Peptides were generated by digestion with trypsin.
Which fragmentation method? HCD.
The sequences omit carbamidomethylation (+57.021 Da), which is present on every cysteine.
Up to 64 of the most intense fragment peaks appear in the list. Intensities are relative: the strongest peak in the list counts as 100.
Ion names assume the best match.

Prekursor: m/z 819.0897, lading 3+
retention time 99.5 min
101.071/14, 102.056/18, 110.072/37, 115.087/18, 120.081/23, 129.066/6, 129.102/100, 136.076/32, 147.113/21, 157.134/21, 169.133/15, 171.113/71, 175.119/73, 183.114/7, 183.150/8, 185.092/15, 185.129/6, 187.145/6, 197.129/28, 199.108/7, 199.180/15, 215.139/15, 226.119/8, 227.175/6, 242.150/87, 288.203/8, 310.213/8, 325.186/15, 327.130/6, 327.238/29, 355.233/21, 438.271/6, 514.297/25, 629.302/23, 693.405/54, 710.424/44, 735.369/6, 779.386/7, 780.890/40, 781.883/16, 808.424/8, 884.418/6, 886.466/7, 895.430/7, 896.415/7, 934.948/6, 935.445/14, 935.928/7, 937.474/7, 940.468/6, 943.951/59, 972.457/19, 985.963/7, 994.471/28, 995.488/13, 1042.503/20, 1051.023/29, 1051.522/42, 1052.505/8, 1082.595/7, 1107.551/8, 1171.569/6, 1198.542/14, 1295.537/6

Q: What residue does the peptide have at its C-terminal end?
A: R, that is, arginine.

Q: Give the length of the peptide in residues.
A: 21 amino acid residues.

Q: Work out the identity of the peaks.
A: GA-CO internal (101.071); imm E (102.056); imm H (110.072); GA internal (129.066); imm Y (136.076); AI-CO internal (157.134); b2 (171.113); y1 (175.119); AI internal (185.129); LT-CO internal (187.145); LT-H2O internal (197.129); TP internal (199.108); IL-CO internal (199.180); LT internal (215.139); IL internal (227.175); b3 (242.150); PND internal (327.130); a4 (327.238); b4 (355.233); y5 (693.405); y12(2+) (780.890); y6 (808.424); y14(2+) (895.430); y15-H2O(2+) (934.948); y15-NH3(2+) (935.445); y7 (937.474); y15(2+) (943.951); y16-NH3(2+) (985.963); y16(2+) (994.471); b18(2+) (995.488); y17-NH3(2+) (1042.503); y17(2+) (1051.023); y17(2+) iso1 (1051.522); y18(2+) (1107.551)

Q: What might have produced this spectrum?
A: LGAILTPNDGRCHLEDNLYKR
Chance of being right: 99%

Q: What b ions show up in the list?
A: b2, b3, b4 and b18.

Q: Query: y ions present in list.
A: y1, y5, y6, y7, y12, y14, y15, y16, y17 and y18.